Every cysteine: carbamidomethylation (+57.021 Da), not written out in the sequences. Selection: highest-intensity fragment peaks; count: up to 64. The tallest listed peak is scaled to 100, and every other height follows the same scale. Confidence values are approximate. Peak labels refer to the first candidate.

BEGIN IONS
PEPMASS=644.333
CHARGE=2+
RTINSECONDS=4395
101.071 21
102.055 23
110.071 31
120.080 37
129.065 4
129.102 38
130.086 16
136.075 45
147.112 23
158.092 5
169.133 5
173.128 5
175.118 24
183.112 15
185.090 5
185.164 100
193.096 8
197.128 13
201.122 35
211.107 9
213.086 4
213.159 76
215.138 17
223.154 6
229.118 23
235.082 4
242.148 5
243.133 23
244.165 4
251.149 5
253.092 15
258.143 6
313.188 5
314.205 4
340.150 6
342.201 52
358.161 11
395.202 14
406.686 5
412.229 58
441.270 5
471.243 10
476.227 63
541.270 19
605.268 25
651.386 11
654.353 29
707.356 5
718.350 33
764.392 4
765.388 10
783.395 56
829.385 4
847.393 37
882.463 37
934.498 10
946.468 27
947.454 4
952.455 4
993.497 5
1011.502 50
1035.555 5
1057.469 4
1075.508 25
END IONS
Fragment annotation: 175.12 -> y1, 476.23 -> y4, 605.27 -> y5, 718.35 -> y6, 847.39 -> y7, 946.47 -> y8, 1075.51 -> y9, 213.16 -> b2, 342.20 -> b3, 441.27 -> b4, 158.09 -> y1-NH3, 412.23 -> y4-CH4SO, 541.27 -> y5-CH4SO, 654.35 -> y6-CH4SO, 783.40 -> y7-CH4SO, 829.39 -> y7-H2O, 882.46 -> y8-CH4SO, 1011.50 -> y9-CH4SO, 185.16 -> a2, 314.21 -> a3, 340.15 -> int EVE-H2O, 358.16 -> int EVE, 471.24 -> int LEVE, 102.06 -> Imm-E
Possible peptides:
* VLEVEIEPGM(+15.99)R (0.99)
Molecular formula: C55H94N14O19S
Theoretical neutral mass: 1286.6540 Da
Share of listed intensity explained: 60%
Backbone bonds with an ion: 7 of 10
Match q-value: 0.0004

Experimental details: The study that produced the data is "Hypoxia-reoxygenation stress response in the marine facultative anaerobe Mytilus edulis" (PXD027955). The biological material was derived from Mytilus edulis. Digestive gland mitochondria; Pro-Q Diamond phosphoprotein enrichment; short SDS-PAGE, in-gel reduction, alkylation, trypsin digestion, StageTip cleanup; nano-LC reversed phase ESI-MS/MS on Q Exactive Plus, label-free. Conditions of this sample: material: digestive gland mitochondria; extract: phosphoprotein enrichment; treatment: hypoxia-reoxygenation (10 min anoxia, 15 min reoxygenation). Digestion of the proteins employed trypsin.